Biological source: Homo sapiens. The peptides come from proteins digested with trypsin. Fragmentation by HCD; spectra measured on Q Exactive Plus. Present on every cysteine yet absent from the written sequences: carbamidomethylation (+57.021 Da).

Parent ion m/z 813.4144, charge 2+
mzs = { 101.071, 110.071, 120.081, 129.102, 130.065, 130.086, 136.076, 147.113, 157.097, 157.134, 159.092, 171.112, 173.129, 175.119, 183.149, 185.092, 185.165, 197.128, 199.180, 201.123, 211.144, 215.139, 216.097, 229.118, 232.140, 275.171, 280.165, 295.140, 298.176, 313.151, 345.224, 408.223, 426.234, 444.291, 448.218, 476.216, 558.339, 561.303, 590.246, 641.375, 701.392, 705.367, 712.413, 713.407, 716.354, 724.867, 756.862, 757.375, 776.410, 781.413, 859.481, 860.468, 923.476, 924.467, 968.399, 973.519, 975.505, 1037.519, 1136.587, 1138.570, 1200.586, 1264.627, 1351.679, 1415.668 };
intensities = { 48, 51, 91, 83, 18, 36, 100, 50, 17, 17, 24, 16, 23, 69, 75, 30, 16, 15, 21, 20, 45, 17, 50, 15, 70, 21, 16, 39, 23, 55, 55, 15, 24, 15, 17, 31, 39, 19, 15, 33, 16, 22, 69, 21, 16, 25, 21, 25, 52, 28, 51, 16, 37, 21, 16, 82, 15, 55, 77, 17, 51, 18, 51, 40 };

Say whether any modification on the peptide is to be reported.
Yes. Mods: oxidation on M9.

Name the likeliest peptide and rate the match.
LPSQYNFAM[Oxidation]NVLGR
Estimated probability: 99%

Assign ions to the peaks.
136.076 is imm Y, 120.081 is imm F, 973.519 is y9-CH4SO, 1136.587 is y10-CH4SO, 183.149 is a2, 232.140 is y2, 712.413 is y7-CH4SO, 175.119 is y1, 313.151 is PSQ internal, 345.224 is y3, 1037.519 is y9, 776.410 is y7, 1200.586 is y10, 1351.679 is y12-CH4SO, 859.481 is y8-CH4SO, 216.097 is SQ internal, 101.071 is imm Q, 211.144 is b2, 1415.668 is y12, 295.140 is PSQ-H2O internal, 558.339 is y5, 923.476 is y8, 641.375 is y6-CH4SO, 476.216 is PSQY internal, 185.092 is PS internal, 781.413 is prec-CH4SO²⁺, 724.867 is y13-CH4SO²⁺, 426.234 is b4, 298.176 is b3, 705.367 is y6, 756.862 is y13²⁺, 157.097 is PS-CO internal, 171.112 is LG internal, 280.165 is b3-H2O, 408.223 is b4-H2O, 444.291 is y4

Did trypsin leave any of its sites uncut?
Zero.